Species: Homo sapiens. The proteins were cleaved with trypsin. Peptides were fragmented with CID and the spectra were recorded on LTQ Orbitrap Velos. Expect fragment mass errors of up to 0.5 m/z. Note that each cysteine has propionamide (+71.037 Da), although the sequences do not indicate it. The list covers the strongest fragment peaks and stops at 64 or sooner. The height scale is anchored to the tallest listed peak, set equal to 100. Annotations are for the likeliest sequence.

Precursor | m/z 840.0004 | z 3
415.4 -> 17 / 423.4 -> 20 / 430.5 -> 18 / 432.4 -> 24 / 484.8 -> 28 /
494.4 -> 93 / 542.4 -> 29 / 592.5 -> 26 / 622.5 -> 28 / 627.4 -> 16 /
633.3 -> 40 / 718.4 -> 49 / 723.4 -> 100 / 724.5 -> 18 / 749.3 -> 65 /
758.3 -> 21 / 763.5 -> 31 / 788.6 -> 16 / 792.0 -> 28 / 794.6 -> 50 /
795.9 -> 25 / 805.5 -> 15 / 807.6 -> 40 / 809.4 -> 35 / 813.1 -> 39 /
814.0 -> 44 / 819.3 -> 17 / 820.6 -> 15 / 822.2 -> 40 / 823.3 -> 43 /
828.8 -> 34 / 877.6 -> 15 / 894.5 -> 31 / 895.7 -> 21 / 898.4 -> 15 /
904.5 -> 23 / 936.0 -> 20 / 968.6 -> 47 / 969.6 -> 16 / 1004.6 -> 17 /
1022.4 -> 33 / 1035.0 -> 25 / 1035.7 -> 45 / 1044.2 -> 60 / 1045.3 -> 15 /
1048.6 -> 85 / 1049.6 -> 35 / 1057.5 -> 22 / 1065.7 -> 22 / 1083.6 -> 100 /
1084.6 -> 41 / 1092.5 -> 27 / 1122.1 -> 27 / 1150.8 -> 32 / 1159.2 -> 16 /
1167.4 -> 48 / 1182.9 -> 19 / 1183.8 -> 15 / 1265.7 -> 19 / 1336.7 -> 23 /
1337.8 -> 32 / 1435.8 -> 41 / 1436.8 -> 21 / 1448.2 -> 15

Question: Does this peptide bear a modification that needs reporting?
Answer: Yes. Modification entry: oxidation on M20.

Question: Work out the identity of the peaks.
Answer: 1083.6 y9; 723.4 y6; 494.4 y4; 1048.6 b19^2; 1044.2 y18^2; 794.6 y7; 718.4 b13^2; 1167.4 y20^2; 968.6 y8; 1435.8 b13; 1084.6 y9 M+1; 633.3 b11^2; 813.1 y14^2; 1022.4 b9; 1150.8 b10; 763.5 b7; 894.5 b8; 542.4 y9^2; 622.5 y5; 1122.1 b20^2; 432.4 b4; 1336.7 b12; 1436.8 b13 M+1; 895.7 b8 M+1; 423.4 y3; 936.0 y16^2; 1265.7 b11; 1182.9 y10; 724.5 y6 M+1; 969.6 y8 M+1; 627.4 y11^2; 898.4 b16^2; 1183.8 y10 M+1

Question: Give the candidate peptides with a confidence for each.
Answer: NADMSEDMQQDAVDCATQAM[Oxidation]EK (confidence 0.99)

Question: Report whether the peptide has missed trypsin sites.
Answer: No site was missed.

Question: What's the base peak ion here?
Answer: The peak at m/z 1083.6 comes from y9, that is, the last 9 residues (DCATQAMEK), charge 1+.